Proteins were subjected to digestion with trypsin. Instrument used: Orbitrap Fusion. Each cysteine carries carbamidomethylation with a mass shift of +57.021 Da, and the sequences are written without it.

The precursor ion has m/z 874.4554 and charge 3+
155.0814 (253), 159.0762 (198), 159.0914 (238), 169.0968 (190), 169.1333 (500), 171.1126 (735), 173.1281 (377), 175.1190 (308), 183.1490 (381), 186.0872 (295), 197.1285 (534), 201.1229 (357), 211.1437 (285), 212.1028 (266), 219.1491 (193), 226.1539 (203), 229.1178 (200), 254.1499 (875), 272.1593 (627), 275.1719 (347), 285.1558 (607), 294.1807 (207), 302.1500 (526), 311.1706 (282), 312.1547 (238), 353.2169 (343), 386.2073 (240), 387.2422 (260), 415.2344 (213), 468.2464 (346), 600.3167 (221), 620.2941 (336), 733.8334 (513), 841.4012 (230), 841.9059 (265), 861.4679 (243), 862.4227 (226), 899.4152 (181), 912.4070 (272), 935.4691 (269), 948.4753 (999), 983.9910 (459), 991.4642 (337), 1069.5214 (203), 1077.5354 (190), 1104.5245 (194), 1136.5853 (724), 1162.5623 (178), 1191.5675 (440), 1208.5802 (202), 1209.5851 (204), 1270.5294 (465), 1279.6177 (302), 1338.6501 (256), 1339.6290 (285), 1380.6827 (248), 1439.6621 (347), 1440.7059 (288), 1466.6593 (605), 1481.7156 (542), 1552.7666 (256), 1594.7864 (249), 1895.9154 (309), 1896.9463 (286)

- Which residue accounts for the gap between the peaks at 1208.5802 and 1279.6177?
  The residue matching the gap of 71.0375 is alanine (A), residue mass 71.0371.

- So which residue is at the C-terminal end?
  K = lysine.

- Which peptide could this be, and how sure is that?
  GITVNAVAPGFITTAMTDKLTDEQK
ID confidence: almost certain, 99%

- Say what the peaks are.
  y17^2 at 948.4753, b3-H2O at 254.1499, b2 at 171.1126, b3 at 272.1593, internal VNA at 285.1558, y13 at 1481.7156, internal PGF at 302.1500, y18^2 at 983.9910, y10-NH3 at 1191.5675, y2 at 275.1719, b5-NH3 at 468.2464, b4-H2O at 353.2169, y5 at 620.2941, y17 at 1895.9154, y11 at 1279.6177, y14 at 1594.7864, y12 at 1380.6827, y7 at 861.4679, y3-H2O at 386.2073, y15-H2O^2 at 862.4227, internal PGFI at 415.2344, y10 13C at 1209.5851, y10 at 1208.5802, y9 at 1077.5354

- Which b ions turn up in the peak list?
  b2 and b3.